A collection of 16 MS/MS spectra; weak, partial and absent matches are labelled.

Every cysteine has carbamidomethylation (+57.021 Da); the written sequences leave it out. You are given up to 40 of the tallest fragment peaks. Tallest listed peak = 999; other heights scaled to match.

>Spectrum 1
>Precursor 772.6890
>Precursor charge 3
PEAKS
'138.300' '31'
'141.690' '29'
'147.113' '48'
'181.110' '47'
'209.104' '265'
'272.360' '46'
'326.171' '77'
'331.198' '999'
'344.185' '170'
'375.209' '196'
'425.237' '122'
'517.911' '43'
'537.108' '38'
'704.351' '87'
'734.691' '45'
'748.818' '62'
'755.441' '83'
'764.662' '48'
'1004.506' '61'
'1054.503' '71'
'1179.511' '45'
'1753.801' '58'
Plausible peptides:
* AHLDRAEESSTDNSVNNTPMK	0.60
* another sequence or form	0.40
Measured neutral mass: 2315.045 Da
Peak labels:
y1: 147.113
y3: 375.209
y6: 704.351
y9: 1004.506
y19 2+: 1054.503
b2: 209.104
b14-NH3 2+: 748.818
a2: 181.110

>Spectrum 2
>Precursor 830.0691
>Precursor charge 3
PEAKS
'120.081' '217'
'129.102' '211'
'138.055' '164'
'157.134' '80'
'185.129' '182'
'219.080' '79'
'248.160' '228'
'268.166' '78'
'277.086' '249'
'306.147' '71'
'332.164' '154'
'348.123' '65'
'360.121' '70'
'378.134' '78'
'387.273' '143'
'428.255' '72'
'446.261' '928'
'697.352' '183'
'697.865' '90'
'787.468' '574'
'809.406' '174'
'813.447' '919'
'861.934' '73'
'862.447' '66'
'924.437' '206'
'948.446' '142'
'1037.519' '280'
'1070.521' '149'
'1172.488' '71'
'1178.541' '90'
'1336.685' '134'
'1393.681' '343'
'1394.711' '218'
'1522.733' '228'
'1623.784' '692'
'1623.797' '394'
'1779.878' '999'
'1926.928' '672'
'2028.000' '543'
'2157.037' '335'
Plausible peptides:
* LAM[Oxidation]ETFGVTEGGGGKLDSFEPTTK	0.99
PTMs: oxidation on M3
Chemical formula: C108H170N26O39S
Calculated monoisotopic mass: 2487.1839 Da
Matched intensity: 74%
Measured neutral mass: 2487.185 Da
Peak labels:
y2: 248.160
y4: 446.261
y7: 809.406
y8: 924.437
y9: 1037.519
y13: 1336.685
y14: 1393.681
y14 2+: 697.352
y15: 1522.733
y16: 1623.784
y17 2+: 861.934
y18: 1779.878
y19: 1926.928
y20: 2028.000
y21: 2157.037
b2: 185.129
b3: 332.164
y1-H2O: 129.102
y4-H2O: 428.255
y21-NH3 2+: 1070.521
b3-CH4SO: 268.166
b9-H2O: 948.446
a2: 157.134
internal AM[Oxidation]: 219.080
internal M[Oxidation]E: 277.086
internal TFG: 306.147
internal AM[Oxidation]E: 348.123
internal M[Oxidation]ET-H2O: 360.121
internal M[Oxidation]ET: 378.134
imm(F): 120.081

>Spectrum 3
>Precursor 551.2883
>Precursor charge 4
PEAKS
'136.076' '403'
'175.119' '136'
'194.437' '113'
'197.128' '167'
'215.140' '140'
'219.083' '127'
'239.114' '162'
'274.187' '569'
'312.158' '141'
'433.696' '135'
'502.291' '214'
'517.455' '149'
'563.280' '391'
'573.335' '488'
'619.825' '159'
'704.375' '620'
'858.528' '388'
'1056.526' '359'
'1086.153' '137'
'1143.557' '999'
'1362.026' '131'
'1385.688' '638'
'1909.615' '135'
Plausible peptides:
* THLAPHGDLNSLEIMALDVR	0.90
PTMs: none
Chemical formula: C95H156N28O30S
Calculated monoisotopic mass: 2201.1263 Da
Matched intensity: 69%
Measured neutral mass: 2201.124 Da
Peak labels:
y1: 175.119
y2: 274.187
y4: 502.291
y5: 573.335
y6: 704.375
b2: 239.114
b10: 1056.526
b11: 1143.557
b13: 1385.688
b11-H2O 2+: 563.280
b12-H2O 2+: 619.825

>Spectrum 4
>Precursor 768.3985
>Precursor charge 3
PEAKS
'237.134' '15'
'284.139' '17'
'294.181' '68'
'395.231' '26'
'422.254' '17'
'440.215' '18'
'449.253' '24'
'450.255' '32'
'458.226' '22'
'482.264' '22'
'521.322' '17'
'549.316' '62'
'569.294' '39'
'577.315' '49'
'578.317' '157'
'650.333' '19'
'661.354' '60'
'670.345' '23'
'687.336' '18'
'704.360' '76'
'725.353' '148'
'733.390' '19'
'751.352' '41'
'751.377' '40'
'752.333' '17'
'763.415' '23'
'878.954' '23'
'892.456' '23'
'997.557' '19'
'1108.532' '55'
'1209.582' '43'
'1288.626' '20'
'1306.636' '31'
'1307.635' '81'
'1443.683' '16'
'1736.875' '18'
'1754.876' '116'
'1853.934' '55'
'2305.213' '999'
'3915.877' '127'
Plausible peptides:
* LAQHVPTLHPTSEELSIGSMR	0.90
PTMs: none
Chemical formula: C99H163N29O32S
Calculated monoisotopic mass: 2302.1740 Da
Matched intensity: 19%
Measured neutral mass: 2302.174 Da
Peak labels:
y6: 650.333
y7: 763.415
y8: 892.456
y10: 1108.532
y11: 1209.582
y12: 1306.636
y13: 1443.683
y16: 1754.876
y17: 1853.934
b5: 549.316
b9: 997.557
y12-H2O: 1288.626
y16-H2O: 1736.875
a5: 521.322

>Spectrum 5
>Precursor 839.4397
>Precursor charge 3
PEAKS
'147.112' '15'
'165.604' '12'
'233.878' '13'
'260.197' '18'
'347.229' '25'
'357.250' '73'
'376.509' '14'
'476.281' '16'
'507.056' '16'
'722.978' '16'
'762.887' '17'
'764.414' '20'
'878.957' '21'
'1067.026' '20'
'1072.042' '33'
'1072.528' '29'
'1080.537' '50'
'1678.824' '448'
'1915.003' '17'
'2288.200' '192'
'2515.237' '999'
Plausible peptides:
* IDLRDDRETLSLLSEQGMSPLK	0.60
* another sequence or form	0.40
Measured neutral mass: 2515.297 Da
Peak labels:
y1: 147.112
y2: 260.197
y3: 357.250
y20: 2288.200
b15 2+: 878.957
b19 2+: 1080.537
y10-NH3: 1072.528

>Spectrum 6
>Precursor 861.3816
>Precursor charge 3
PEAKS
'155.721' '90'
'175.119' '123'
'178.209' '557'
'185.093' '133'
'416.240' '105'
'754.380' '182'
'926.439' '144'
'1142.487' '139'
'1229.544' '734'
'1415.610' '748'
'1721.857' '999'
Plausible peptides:
* ETSSLNSTM[Oxidation]TVWSSEGDHVEVDR	0.90
PTMs: oxidation on M9
Chemical formula: C105H164N30O44S
Calculated monoisotopic mass: 2581.1238 Da
Matched intensity: 52%
Measured neutral mass: 2581.123 Da
Peak labels:
y1: 175.119
y6: 754.380
y8: 926.439
y10: 1142.487
y11: 1229.544
y12: 1415.610

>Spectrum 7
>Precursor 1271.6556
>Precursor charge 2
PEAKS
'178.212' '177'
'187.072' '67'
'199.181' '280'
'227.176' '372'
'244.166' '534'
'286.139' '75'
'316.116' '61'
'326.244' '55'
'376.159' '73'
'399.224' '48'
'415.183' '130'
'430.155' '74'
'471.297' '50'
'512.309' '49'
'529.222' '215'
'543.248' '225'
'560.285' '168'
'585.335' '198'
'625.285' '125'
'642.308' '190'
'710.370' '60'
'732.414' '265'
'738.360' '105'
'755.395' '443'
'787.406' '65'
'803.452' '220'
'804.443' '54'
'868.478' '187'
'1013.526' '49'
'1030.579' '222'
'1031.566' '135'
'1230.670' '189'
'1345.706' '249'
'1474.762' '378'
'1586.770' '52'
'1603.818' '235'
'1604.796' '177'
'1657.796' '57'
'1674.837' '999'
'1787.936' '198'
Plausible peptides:
* IIVGEENIAEEDSINLAFNNIPK	0.99
PTMs: none
Chemical formula: C112H180N28O39
Calculated monoisotopic mass: 2541.2962 Da
Matched intensity: 79%
Measured neutral mass: 2541.297 Da
Peak labels:
y2: 244.166
y4: 471.297
y5: 585.335
y6: 732.414
y7: 803.452
y9: 1030.579
y11: 1230.670
y12: 1345.706
y13: 1474.762
y14: 1603.818
y15: 1674.837
y16: 1787.936
b2: 227.176
b3: 326.244
b5: 512.309
b7: 755.395
b8: 868.478
y9-NH3: 1013.526
y14-NH3: 1586.770
y15-NH3: 1657.796
b7-NH3: 738.360
a2: 199.181
internal GE: 187.072
internal VGE: 286.139
internal GEE: 316.116
internal FNN: 376.159
internal IVGE: 399.224
internal VGEE: 415.183
internal GEEN: 430.155

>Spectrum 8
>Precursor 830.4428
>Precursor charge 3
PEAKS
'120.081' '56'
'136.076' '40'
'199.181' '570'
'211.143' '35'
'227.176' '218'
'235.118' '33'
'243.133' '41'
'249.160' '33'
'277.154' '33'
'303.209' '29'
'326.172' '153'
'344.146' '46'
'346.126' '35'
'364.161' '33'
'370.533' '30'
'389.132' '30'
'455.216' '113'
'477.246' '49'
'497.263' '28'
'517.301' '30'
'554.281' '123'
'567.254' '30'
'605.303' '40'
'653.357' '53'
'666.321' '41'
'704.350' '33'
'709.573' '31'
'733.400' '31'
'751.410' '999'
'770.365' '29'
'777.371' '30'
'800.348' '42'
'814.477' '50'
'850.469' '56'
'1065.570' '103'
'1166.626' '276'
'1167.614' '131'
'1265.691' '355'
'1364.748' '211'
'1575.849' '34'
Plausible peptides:
* LIEESPIDEVVVTNTVPHELQK	0.90
PTMs: none
Chemical formula: C110H181N27O38
Calculated monoisotopic mass: 2488.3061 Da
Matched intensity: 83%
Measured neutral mass: 2488.307 Da
Peak labels:
y4: 517.301
y6: 751.410
y7: 850.469
y9: 1065.570
y10: 1166.626
y11: 1265.691
y12: 1364.748
b2: 227.176
y6-H2O: 733.400
y14-NH3: 1575.849
b5-H2O: 554.281
a2: 199.181
internal PI: 211.143
internal PH: 235.118
internal IE: 243.133
internal PID: 326.172
internal DEV: 344.146
internal EES: 346.126
internal PHE: 364.161
internal PIDE: 455.216
internal PHEL: 477.246
internal PHELQ: 605.303

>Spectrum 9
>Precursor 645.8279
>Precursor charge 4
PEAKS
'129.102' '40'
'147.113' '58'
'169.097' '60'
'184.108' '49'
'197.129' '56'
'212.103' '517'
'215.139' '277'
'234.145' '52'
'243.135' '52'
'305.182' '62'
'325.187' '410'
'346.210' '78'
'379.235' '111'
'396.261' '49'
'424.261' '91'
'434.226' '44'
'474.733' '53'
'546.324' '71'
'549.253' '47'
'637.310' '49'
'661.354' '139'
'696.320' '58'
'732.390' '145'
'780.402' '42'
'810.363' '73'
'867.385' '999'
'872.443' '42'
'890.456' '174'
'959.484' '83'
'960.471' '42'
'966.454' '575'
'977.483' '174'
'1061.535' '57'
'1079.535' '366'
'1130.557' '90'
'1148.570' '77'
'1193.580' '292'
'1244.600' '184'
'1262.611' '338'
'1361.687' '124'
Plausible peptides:
* EIPAANEVQHTLSNVSGTADSIAQK	0.90
PTMs: none
Chemical formula: C108H178N32O41
Calculated monoisotopic mass: 2579.2827 Da
Matched intensity: 22%
Measured neutral mass: 2579.282 Da
Peak labels:
y1: 147.113
y3: 346.210
y5: 546.324
y6: 661.354
y7: 732.390
y9: 890.456
y10: 977.483
b2: 243.135
b19 2+: 960.471
y1-H2O: 129.102
y9-H2O: 872.443
y10-H2O: 959.484
a2: 215.139

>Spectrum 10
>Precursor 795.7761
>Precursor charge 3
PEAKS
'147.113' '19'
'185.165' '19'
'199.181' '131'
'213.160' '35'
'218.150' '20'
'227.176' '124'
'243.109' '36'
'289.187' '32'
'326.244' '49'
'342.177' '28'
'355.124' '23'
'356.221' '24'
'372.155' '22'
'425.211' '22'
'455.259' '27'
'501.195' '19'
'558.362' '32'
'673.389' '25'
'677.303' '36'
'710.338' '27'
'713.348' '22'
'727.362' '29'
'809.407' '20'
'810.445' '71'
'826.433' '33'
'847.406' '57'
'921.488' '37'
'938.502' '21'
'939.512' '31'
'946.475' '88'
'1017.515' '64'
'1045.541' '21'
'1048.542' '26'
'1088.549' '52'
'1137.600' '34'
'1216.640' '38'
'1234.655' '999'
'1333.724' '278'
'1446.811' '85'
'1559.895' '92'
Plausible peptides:
* LLEENQVLIVPAQQHDGLVAAK	0.99
PTMs: none
Chemical formula: C106H177N29O33
Calculated monoisotopic mass: 2384.3064 Da
Matched intensity: 86%
Measured neutral mass: 2384.306 Da
Peak labels:
y1: 147.113
y2: 218.150
y3: 289.187
y6: 558.362
y7: 673.389
y8: 810.445
y9: 938.502
y11: 1137.600
y12: 1234.655
y13: 1333.724
y14: 1446.811
y15: 1559.895
b2: 227.176
b3: 356.221
b6: 727.362
b7: 826.433
b8: 939.512
y12-H2O: 1216.640
b6-NH3: 710.338
b7-NH3: 809.407
a2: 199.181
internal VL-CO: 185.165
internal VL: 213.160
internal NQ: 243.109
internal VLI: 326.244
internal NQV: 342.177
internal ENQ: 372.155
internal NQVL: 455.259
internal EENQ: 501.195
internal PAQQHD: 677.303

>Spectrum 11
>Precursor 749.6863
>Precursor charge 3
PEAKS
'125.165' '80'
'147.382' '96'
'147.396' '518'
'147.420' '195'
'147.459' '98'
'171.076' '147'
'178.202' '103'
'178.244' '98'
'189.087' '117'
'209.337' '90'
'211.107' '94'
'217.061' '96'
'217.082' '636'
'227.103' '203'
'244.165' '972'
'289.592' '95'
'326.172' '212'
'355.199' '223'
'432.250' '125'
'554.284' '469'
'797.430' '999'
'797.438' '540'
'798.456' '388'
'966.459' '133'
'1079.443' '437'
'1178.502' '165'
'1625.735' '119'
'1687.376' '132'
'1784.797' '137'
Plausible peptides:
* TDVDM[Oxidation]DRTEVNGTPEVVEPK	0.90
PTMs: oxidation on M5
Chemical formula: C92H151N25O38S
Calculated monoisotopic mass: 2246.0373 Da
Matched intensity: 53%
Measured neutral mass: 2246.037 Da
Peak labels:
y2: 244.165
y7: 797.438
y17 2+: 966.459
b2: 217.082
b9: 1079.443
b10: 1178.502
y3-H2O: 355.199
a2: 189.087
internal PE: 227.103
internal PEV: 326.172
internal PEVVE: 554.284

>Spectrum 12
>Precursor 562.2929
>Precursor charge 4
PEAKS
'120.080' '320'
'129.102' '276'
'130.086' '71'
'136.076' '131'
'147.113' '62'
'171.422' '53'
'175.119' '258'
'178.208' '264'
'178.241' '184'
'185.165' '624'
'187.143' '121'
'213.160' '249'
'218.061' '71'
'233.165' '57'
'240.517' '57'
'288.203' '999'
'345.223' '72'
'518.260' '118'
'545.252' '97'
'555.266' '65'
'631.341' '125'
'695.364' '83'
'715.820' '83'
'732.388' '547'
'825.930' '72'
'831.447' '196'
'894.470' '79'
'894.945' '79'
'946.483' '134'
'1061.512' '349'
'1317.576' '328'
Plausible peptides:
* VLVM[Oxidation]HGGLFSKDDVTLDDIR	0.99
PTMs: oxidation on M4
Chemical formula: C98H160N26O32S
Calculated monoisotopic mass: 2245.1413 Da
Matched intensity: 60%
Measured neutral mass: 2245.142 Da
Peak labels:
y1: 175.119
y2: 288.203
y4: 518.260
y5: 631.341
y6: 732.388
y8: 946.483
y9: 1061.512
b2: 213.160
a2: 185.165
imm(F): 120.080

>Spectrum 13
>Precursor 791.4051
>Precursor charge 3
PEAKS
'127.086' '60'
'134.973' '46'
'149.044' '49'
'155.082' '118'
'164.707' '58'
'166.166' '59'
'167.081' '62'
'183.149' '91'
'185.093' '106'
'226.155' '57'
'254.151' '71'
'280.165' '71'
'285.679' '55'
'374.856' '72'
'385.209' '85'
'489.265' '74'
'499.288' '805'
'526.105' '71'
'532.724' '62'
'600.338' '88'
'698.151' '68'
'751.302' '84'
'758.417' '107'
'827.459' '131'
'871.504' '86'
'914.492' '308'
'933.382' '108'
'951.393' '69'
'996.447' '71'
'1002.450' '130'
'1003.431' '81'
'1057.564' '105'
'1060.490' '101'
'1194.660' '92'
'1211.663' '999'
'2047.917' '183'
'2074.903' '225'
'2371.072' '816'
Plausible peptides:
* TTCTGLETSPIPSLSINTPPGTK	0.90
PTMs: only the fixed ones
Chemical formula: C101H170N26O37S
Calculated monoisotopic mass: 2371.1941 Da
Matched intensity: 46%
Measured neutral mass: 2371.193 Da
Peak labels:
y5: 499.288
y6: 600.338
y8: 827.459
y9: 914.492
y12: 1211.663
y4-NH3: 385.209
b2-H2O: 185.093
internal PG-CO: 127.086
internal PG: 155.082

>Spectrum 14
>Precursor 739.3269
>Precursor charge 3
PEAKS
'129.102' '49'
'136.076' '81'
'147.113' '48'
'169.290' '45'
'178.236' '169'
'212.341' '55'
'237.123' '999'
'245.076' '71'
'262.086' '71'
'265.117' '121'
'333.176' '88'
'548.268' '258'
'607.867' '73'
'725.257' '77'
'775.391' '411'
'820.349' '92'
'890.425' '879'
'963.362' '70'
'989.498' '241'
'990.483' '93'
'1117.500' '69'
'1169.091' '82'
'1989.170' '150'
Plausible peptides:
* TYTDEDLQNM[Oxidation]VDGGLSQADK	0.90
PTMs: oxidation on M10
Chemical formula: C90H142N24O39S
Calculated monoisotopic mass: 2214.9587 Da
Matched intensity: 81%
Measured neutral mass: 2214.959 Da
Peak labels:
y1: 147.113
y3: 333.176
y5: 548.268
y8: 775.391
y9: 890.425
y10: 989.498
b2: 265.117
b6: 725.257
y1-H2O: 129.102
b7-H2O: 820.349
a2: 237.123
internal DE: 245.076
internal NM[Oxidation]: 262.086
imm(Y): 136.076

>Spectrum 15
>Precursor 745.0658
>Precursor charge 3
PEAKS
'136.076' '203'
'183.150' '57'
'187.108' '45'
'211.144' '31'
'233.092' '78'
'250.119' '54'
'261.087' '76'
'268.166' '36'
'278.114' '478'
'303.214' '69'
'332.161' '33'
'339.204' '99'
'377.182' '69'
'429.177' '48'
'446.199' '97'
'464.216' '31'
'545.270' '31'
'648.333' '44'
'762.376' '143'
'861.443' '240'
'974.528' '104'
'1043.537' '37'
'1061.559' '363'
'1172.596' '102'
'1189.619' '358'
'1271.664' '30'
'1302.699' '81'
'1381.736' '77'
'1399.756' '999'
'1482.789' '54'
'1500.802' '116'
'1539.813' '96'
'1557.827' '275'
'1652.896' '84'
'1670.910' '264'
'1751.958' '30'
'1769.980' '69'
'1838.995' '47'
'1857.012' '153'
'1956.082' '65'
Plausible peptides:
* YNVSVLGTPIQSIVNTEDRK	0.99
PTMs: none
Chemical formula: C97H161N27O33
Calculated monoisotopic mass: 2232.1750 Da
Matched intensity: 95%
Measured neutral mass: 2232.176 Da
Peak labels:
y2: 303.214
y5: 648.333
y6: 762.376
y7: 861.443
y8: 974.528
y9: 1061.559
y10: 1189.619
y11: 1302.699
y12: 1399.756
y13: 1500.802
y14: 1557.827
y15: 1670.910
y16: 1769.980
y17: 1857.012
y18: 1956.082
b2: 278.114
b3: 377.182
b4: 464.216
y10-NH3: 1172.596
y12-H2O: 1381.736
y13-H2O: 1482.789
y14-H2O: 1539.813
y15-H2O: 1652.896
y16-H2O: 1751.958
y17-H2O: 1838.995
b2-NH3: 261.087
b4-H2O: 446.199
b5-H2O: 545.270
a2: 250.119
internal PI-CO: 183.150
internal VS: 187.108
internal PI: 211.144
internal PIQ: 339.204
imm(Y): 136.076

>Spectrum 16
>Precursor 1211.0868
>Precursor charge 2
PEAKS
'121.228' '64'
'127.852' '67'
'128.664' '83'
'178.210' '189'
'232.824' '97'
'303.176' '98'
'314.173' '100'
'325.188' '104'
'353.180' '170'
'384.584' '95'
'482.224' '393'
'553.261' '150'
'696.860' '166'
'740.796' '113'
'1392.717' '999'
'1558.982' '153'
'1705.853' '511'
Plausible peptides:
* [Gln->pyro-Glu]-QQIEAYPSEPPAILEEQPDQR	0.90
PTMs: cyclisation to pyroglutamate on the N-terminus
Chemical formula: C106H161N27O38
Calculated monoisotopic mass: 2420.1496 Da
Matched intensity: 76%
Measured neutral mass: 2420.159 Da
Peak labels:
y2: 303.176
y12: 1392.717
y12 2+: 696.860
y15: 1705.853
b3: 353.180
b4: 482.224
b5: 553.261
a3: 325.188
internal IEA: 314.173

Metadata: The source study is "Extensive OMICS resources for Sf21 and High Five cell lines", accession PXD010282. Organisms in this study: Spodoptera frugiperda and Trichoplusia ni. Proteolytic enzyme: trypsin. Fragment peaks have been charge-reduced to 1+ wherever their charge could be determined.